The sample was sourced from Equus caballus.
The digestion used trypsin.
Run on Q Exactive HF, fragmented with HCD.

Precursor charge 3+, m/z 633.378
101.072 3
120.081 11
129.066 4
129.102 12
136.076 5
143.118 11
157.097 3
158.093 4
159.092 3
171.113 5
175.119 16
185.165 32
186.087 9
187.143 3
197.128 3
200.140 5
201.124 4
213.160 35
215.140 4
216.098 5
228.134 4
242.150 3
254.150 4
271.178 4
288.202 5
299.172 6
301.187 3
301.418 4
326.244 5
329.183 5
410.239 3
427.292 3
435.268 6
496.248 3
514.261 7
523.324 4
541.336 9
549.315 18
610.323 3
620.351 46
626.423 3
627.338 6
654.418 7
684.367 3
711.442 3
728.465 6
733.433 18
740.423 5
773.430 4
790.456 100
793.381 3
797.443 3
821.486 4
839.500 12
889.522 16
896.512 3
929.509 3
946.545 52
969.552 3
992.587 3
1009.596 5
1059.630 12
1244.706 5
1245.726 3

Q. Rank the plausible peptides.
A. VLITGGLGQLGVGLANFLR (confidence 99%)

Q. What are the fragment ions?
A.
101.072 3 imm(Q)
120.081 11 imm(F)
129.066 4 none
129.102 12 internal GV-CO
136.076 5 none
143.118 11 internal GL-CO
157.097 3 internal GV
158.093 4 y1-NH3
159.092 3 none
171.113 5 internal GL
175.119 16 y1
185.165 32 a2
186.087 9 internal GQ
187.143 3 internal IT-CO
197.128 3 internal IT-H2O
200.140 5 none
201.124 4 none
213.160 35 b2
215.140 4 internal IT
216.098 5 internal TGG
228.134 4 internal GGL
242.150 3 internal QL
254.150 4 none
271.178 4 y2-NH3
288.202 5 y2
299.172 6 internal LGQ
301.187 3 none
301.418 4 none
326.244 5 b3
329.183 5 internal ITGG
410.239 3 none
427.292 3 b4
435.268 6 y3
496.248 3 none
514.261 7 none
523.324 4 b6-H2O
541.336 9 b6
549.315 18 y4
610.323 3 none
620.351 46 y5
626.423 3 a7
627.338 6 none
654.418 7 b7
684.367 3 none
711.442 3 b8
728.465 6 none
733.433 18 y6
740.423 5 none
773.430 4 y7-NH3
790.456 100 y7
793.381 3 none
797.443 3 none
821.486 4 b9-H2O
839.500 12 b9
889.522 16 y8
896.512 3 none
929.509 3 none
946.545 52 y9
969.552 3 none
992.587 3 none
1009.596 5 b11
1059.630 12 y10
1244.706 5 y12
1245.726 3 none

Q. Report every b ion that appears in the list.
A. b2, b3, b4, b6, b7, b8, b9 and b11.

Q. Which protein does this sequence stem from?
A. L-threonine 3-dehydrogenase, mitochondrial (TDH, A0A9L0R4A6), residues 58 to 76.

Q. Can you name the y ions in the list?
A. y1, y2, y3, y4, y5, y6, y7, y8, y9, y10 and y12.